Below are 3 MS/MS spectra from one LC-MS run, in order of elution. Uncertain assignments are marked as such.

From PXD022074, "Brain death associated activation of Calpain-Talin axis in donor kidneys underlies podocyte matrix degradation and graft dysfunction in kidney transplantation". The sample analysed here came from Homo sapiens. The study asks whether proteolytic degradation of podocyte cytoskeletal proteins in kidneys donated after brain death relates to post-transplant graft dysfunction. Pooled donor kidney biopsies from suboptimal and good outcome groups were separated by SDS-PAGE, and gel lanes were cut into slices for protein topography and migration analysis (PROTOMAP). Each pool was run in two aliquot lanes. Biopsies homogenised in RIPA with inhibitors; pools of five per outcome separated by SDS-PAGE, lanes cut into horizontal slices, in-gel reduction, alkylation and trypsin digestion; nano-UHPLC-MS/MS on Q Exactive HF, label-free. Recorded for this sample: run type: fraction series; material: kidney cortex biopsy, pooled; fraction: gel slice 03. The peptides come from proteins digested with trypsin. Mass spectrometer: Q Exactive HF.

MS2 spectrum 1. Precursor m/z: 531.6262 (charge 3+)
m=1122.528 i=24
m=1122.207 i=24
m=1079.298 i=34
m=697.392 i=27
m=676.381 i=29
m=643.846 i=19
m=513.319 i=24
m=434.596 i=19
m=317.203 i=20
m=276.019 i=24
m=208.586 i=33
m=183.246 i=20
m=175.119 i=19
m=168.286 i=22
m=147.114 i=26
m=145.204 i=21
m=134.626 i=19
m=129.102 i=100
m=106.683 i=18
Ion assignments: no assignments
Best match: not identified

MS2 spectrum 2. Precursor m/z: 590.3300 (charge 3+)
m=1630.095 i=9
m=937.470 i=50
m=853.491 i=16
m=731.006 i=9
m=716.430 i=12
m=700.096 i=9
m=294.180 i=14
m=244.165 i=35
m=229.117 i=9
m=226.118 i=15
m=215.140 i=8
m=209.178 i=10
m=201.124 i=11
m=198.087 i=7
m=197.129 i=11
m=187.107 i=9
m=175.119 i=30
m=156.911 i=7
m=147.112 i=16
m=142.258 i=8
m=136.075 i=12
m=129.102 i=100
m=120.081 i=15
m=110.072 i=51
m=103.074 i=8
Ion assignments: no assignments
Best match: no peptide assigned

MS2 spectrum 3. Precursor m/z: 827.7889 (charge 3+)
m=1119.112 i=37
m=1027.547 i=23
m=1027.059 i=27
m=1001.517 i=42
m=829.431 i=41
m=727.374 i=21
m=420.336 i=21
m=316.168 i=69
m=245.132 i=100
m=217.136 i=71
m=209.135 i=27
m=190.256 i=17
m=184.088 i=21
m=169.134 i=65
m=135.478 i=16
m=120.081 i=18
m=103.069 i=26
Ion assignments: y18 2+ at 1027.059 | y20 2+ at 1119.112 | b2 at 245.132 | b3 at 316.168 | a2 at 217.136
Best match: LMALGPIRLEQDQTTAQLQVQK
P(correct): 60%
Next best: none in contention